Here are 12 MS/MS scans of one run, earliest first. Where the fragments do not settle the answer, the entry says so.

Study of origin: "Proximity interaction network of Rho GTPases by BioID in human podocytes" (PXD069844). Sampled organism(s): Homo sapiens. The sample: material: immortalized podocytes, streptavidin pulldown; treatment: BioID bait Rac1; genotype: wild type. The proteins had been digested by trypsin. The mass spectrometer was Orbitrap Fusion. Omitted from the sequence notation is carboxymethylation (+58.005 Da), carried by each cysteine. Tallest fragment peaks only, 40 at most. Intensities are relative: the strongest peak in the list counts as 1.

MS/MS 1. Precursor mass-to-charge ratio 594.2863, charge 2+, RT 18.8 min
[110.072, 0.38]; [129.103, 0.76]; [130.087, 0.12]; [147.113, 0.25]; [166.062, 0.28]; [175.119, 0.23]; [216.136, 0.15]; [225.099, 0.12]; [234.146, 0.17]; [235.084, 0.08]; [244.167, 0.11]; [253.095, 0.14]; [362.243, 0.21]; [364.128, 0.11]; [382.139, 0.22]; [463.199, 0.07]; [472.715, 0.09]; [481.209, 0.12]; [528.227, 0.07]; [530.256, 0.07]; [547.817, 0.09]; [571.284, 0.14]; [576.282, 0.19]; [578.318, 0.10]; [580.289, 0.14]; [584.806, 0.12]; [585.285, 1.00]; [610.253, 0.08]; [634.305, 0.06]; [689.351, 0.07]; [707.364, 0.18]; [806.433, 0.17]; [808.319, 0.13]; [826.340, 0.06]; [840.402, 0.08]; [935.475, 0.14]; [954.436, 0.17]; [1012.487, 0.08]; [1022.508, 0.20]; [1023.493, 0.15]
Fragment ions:
| m/z | ion |
|---|---|
| 147.113 | y1 +K |
| 234.146 | y2 +S |
| 954.436 | b8 |
| 129.103 | y1-H2O |
| 130.087 | y1-NH3 |
| 216.136 | y2-H2O |
| 585.285 | parent-H2O++ |
| 110.072 | H immonium |
Top candidate: RHSEVETDSK [60%]
Measured neutral mass: 1186.558 Da

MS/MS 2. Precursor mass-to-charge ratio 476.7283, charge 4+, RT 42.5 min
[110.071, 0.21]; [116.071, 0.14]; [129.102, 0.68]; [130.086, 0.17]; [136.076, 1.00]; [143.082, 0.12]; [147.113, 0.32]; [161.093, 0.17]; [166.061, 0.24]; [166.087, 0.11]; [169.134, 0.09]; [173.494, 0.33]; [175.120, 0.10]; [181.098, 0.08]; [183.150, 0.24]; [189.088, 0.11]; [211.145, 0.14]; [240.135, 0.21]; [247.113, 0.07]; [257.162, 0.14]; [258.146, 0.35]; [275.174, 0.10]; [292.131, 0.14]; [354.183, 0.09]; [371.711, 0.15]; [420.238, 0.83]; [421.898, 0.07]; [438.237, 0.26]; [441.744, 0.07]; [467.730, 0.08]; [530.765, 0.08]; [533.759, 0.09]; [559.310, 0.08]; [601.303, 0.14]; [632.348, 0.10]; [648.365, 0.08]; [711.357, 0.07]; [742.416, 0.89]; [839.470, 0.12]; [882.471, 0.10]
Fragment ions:
| m/z | ion |
|---|---|
| 147.113 | y1 +K |
| 275.174 | y2 +Q |
| 438.237 | y3 +Y |
| 601.303 | y4 +Y |
| 189.088 | b2 +ST |
| 559.310 | b5 +EKL |
| 530.765 | b9++ |
| 354.183 | b9+++ |
| 129.102 | y1-H2O |
| 130.086 | y1-NH3 |
| 257.162 | y2-H2O |
| 258.146 | y2-NH3 |
| 161.093 | a2 |
| 136.076 | Y immonium |
Top candidate: STEKLEKEDENYYQK [99%]
Molecular formula: C82H126N20O32
Protein: Nostrin (NOSTRIN, Q8IVI9)
Measured neutral mass: 1902.884 Da

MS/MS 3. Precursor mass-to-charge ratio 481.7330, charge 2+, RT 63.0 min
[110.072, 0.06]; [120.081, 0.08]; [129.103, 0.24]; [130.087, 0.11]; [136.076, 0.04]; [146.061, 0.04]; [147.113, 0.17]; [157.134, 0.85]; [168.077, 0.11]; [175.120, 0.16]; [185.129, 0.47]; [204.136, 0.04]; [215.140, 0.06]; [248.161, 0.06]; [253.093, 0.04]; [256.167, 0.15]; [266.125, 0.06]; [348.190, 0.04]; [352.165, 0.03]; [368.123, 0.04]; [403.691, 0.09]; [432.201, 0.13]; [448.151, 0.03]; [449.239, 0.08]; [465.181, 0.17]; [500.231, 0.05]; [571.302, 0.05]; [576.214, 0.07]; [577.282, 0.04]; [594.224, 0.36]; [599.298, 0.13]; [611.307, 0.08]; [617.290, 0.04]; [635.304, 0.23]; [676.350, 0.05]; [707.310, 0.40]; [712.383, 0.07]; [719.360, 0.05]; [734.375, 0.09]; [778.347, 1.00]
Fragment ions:
| m/z | ion |
|---|---|
| 175.120 | y1 +R |
| 465.181 | y3 +CE |
| 594.224 | y4 +E |
| 707.310 | y5 +L |
| 778.347 | y6 +A |
| 185.129 | b2 +AL |
| 256.167 | b3 +A |
| 448.151 | y3-NH3 |
| 576.214 | y4-H2O |
| 157.134 | a2 |
Top candidate: ALALECER [98%]
Molecular formula: C39H67N11O15S
Protein: Uveal autoantigen with coiled-coil domains and ankyrin repeats (UACA, Q9BZF9)
Measured neutral mass: 961.451 Da

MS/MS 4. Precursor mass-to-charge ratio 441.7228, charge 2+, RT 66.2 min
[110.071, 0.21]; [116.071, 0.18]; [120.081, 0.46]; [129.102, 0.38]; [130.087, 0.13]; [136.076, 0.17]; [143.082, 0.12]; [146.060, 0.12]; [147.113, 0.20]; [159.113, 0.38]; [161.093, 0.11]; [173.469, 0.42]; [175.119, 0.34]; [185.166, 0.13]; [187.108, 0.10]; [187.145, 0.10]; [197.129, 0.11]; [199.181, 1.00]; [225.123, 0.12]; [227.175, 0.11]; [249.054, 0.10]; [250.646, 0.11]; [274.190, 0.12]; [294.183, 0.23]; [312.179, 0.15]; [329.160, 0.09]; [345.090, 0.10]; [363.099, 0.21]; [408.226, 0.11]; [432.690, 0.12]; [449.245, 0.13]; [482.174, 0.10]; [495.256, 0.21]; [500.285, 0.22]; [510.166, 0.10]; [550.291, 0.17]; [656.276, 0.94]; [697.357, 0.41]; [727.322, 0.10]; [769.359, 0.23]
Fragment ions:
| m/z | ion |
|---|---|
| 147.113 | y1 +K |
| 294.183 | y2 +F |
| 408.226 | y3 +N |
| 495.256 | y4 +S |
| 656.276 | y5 +C |
| 769.359 | y6 +I |
| 227.175 | b2 +LI |
| 129.102 | y1-H2O |
| 130.087 | y1-NH3 |
| 199.181 | a2 |
| 249.054 | internal-CS |
| 345.090 | internal-CSN-H2O |
| 363.099 | internal-CSN |
| 510.166 | internal-CSNF |
| 120.081 | F immonium |
Top candidate: LICSNFK [99%]
Molecular formula: C39H63N9O12S
Protein: Myotubularin-related protein 10 (MTMR10, Q9NXD2)
Measured neutral mass: 881.431 Da

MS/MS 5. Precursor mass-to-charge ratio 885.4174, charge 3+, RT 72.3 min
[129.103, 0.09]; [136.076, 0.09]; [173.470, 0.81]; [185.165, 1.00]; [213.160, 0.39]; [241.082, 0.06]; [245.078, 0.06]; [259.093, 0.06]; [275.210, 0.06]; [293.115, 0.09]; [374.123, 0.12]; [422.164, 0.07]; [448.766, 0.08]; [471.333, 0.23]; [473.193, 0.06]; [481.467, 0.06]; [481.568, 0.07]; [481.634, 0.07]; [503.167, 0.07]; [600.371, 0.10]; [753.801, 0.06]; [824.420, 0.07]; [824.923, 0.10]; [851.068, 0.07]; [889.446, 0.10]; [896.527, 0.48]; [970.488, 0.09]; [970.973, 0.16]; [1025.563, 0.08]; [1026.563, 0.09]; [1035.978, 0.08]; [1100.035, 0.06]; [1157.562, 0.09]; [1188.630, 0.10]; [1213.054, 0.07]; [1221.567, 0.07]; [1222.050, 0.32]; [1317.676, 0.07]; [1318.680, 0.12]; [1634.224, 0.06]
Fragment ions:
| m/z | ion |
|---|---|
| 275.210 | y2 +KK |
| 471.333 | y4 +PV |
| 600.371 | y5 +E |
| 896.527 | y8 +PAQ |
| 448.766 | y8++ |
| 1025.563 | y9 +E |
| 1188.630 | y10 +Y |
| 1317.676 | y11 +E |
| 824.420 | y14++ +TTQ |
| 970.488 | y16++ +YE |
| 1221.567 | y20++ |
| 213.160 | b2 +IV |
| 129.103 | y1-H2O |
| 1213.054 | y20-NH3++ |
| 185.165 | a2 |
| 241.082 | internal-EE-H2O |
| 245.078 | internal-ED |
| 259.093 | internal-EE |
| 293.115 | internal-EY |
| 374.123 | internal-EDE |
| 473.193 | internal-VEDE |
| 503.167 | internal-EDEE |
| 136.076 | Y immonium |
| 824.923 | y14++ isotope |
| 1026.563 | y9 isotope |
Top candidate: IVEDEEYETTQEYEPAQEPVKK [90%]
Molecular formula: C116H176N26O45
Protein: Pro-neuregulin-1, membrane-bound isoform (NRG1, Q02297)
Measured neutral mass: 2653.230 Da

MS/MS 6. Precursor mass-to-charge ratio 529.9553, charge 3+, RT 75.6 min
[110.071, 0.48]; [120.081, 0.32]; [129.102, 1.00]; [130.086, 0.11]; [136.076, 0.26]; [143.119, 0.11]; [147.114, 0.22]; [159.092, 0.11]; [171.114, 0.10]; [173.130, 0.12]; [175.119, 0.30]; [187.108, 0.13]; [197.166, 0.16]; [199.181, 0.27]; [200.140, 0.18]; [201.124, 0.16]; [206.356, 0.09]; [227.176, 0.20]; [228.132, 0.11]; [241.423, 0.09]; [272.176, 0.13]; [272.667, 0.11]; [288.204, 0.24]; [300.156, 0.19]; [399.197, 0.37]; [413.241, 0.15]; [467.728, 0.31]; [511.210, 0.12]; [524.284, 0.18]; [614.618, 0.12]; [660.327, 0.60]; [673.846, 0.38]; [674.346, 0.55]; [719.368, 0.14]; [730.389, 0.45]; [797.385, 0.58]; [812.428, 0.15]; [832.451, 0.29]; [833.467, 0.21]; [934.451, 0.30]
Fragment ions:
| m/z | ion |
|---|---|
| 175.119 | y1 +R |
| 660.327 | y5 |
| 797.385 | y6 +H |
| 399.197 | y6++ |
| 934.451 | y7 +H |
| 467.728 | y7++ |
| 673.846 | y11++ |
| 730.389 | y12++ +L |
| 524.284 | parent-NH3+++ |
| 199.181 | internal-II-CO |
| 227.176 | internal-II |
| 300.156 | internal-LAD |
| 413.241 | internal-LADI |
| 110.071 | H immonium |
| 159.092 | W immonium |
| 674.346 | y11++ isotope |
Top candidate: KLADIIHHWNANR [99%]
Molecular formula: C71H110N24O18
Protein: Afadin (AFDN, P55196)
Measured neutral mass: 1586.844 Da

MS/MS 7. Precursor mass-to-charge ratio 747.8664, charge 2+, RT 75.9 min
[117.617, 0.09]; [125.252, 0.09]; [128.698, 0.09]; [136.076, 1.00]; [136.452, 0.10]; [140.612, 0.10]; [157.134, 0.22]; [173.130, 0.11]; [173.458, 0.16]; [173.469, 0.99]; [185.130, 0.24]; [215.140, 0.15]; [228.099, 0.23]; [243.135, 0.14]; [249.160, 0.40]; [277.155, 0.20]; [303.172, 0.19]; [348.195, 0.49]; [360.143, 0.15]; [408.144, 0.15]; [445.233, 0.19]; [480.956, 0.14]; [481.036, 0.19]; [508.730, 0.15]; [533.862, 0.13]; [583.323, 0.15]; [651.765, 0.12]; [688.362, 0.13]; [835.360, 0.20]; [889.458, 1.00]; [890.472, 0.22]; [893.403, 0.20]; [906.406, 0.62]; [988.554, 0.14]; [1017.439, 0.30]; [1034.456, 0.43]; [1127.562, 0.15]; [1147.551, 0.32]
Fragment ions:
| m/z | ion |
|---|---|
| 835.360 | y7 |
| 906.406 | y8 +A |
| 1034.456 | y9 +Q |
| 1147.551 | y10 +I |
| 185.130 | b2 +AL |
| 348.195 | b3 +Y |
| 1017.439 | y9-NH3 |
| 508.730 | y9-H2O++ |
| 157.134 | a2 |
| 136.076 | Y immonium |
Top candidate: ALYIQANNCVEAK [90%]
Molecular formula: C64H103N17O22S
Protein: Ras GTPase-activating protein 3 (RASA3, Q14644)
Measured neutral mass: 1493.718 Da

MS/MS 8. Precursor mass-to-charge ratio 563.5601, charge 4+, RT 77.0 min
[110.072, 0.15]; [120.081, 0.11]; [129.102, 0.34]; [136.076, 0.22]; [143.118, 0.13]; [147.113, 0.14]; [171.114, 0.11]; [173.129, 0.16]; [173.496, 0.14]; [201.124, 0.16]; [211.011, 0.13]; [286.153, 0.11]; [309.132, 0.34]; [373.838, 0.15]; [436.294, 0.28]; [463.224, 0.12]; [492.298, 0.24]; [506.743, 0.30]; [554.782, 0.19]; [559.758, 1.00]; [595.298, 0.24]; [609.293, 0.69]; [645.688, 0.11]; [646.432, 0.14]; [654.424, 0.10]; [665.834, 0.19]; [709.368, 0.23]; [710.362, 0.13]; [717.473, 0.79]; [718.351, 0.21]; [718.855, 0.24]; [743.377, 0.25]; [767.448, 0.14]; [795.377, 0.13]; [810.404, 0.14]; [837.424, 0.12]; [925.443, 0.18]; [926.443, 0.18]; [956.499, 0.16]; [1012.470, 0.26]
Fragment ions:
| m/z | ion |
|---|---|
| 718.351 | y13++ |
| 436.294 | b4 |
| 646.432 | b6 +PL |
| 717.473 | b7 +A |
| 201.124 | y2-H2O |
| 110.072 | H immonium |
| 718.855 | y13++ isotope |
Top candidate: KPLPPLAVPQRPNSDAHDVIS [60%]
Measured neutral mass: 2250.211 Da

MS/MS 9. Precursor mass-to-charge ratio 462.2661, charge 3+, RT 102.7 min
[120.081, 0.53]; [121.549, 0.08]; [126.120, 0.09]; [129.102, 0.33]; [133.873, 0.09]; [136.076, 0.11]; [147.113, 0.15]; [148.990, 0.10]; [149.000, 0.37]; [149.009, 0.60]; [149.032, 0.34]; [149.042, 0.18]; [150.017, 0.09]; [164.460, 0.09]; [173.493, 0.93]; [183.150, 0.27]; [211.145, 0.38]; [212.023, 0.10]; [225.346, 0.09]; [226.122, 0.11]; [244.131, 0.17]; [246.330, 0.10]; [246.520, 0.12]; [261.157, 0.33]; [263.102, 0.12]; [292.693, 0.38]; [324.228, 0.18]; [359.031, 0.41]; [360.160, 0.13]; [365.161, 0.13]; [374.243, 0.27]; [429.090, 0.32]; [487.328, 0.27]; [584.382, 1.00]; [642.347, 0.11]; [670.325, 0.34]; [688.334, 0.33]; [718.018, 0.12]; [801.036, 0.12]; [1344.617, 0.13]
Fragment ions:
| m/z | ion |
|---|---|
| 147.113 | y1 +K |
| 261.157 | y2 +N |
| 374.243 | y3 +L |
| 487.328 | y4 +L |
| 584.382 | y5 +P |
| 292.693 | y5++ |
| 688.334 | b6 |
| 129.102 | y1-H2O |
| 244.131 | y2-NH3 |
| 670.325 | b6-H2O |
| 324.228 | internal-LPL |
| 360.160 | internal-PDF |
| 120.081 | F immonium |
Top candidate: EKAPDFLPLLNK [99%]
Molecular formula: C65H105N15O18
Protein: Protein XRP2 (RP2, O75695)
Measured neutral mass: 1383.776 Da

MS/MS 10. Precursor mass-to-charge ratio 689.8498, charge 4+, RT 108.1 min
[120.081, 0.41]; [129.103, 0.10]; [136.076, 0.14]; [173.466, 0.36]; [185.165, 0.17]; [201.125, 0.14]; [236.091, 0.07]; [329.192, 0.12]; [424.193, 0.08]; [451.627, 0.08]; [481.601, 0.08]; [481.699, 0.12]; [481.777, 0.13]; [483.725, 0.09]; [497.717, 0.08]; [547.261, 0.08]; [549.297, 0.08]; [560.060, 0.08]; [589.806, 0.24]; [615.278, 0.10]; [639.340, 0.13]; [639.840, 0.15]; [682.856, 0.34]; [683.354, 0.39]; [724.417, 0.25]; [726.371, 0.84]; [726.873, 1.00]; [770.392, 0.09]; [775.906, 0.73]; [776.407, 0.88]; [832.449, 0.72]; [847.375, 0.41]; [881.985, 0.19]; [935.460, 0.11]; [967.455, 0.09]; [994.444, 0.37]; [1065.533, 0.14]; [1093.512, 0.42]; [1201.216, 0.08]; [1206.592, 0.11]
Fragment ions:
| m/z | ion |
|---|---|
| 935.460 | y9 |
| 589.806 | y11++ +SR |
| 639.340 | y12++ +V |
| 682.856 | y13++ +S |
| 726.371 | y14++ +S |
| 775.906 | y15++ +V |
| 832.449 | y16++ +I |
| 881.985 | y17++ +V |
| 847.375 | b8 |
| 424.193 | b8++ |
| 994.444 | b9 +F |
| 1093.512 | b10 +V |
| 547.261 | b10++ |
| 1206.592 | b11 +I |
| 683.354 | b19+++ |
| 120.081 | F immonium |
| 639.840 | y12++ isotope |
| 726.873 | y14++ isotope |
| 776.407 | y15++ isotope |
Top candidate: RGENEGFGFVIVSSVSRPEAGTTFGR [90%]
Molecular formula: C120H186N36O39
Protein: Isoform 6 of Membrane-associated guanylate kinase, WW and PDZ domain-containing protein 1 (MAGI1, Q96QZ7-6)
Measured neutral mass: 2755.370 Da

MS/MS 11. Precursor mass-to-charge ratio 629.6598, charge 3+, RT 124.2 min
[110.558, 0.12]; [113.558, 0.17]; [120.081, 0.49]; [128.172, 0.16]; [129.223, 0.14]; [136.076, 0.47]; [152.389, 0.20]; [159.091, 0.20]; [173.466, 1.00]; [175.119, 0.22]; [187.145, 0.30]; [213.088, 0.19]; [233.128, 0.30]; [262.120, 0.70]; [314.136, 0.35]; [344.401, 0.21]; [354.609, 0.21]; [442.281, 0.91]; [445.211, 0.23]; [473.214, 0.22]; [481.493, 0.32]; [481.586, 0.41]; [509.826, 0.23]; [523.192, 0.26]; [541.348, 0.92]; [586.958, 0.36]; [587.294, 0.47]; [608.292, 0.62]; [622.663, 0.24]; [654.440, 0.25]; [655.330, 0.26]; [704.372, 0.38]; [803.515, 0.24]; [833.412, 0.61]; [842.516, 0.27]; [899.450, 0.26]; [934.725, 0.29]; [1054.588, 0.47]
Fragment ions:
| m/z | ion |
|---|---|
| 175.119 | y1 +R |
| 442.281 | y4 +GLP |
| 541.348 | y5 +V |
| 654.440 | y6 +L |
| 842.516 | y8 +ST |
| 1054.588 | y10 +PD |
| 262.120 | b2 +FN |
| 120.081 | F immonium |
| 136.076 | Y immonium |
Top candidate: FNVPDPYPDSTLVGLPR [90%]
Molecular formula: C87H131N21O26
Protein: G patch domain-containing protein 1 (GPATCH1, Q9BRR8)
Measured neutral mass: 1885.958 Da

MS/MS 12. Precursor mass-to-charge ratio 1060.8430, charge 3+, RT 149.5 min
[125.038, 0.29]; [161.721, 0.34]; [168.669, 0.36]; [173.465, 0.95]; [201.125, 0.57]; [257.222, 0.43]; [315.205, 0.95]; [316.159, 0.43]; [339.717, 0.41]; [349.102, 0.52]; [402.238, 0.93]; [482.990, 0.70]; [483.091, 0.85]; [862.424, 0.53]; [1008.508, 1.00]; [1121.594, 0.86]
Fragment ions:
| m/z | ion |
|---|---|
| 315.205 | y3 +PAK |
| 402.238 | y4 +S |
| 1008.508 | y9 |
| 1121.594 | y10 +L |
| 201.125 | b2 +SL |
Top candidate: SLVQDAPLSDCTETIEGLELTEQTFSPAK [60%]
Measured neutral mass: 3179.507 Da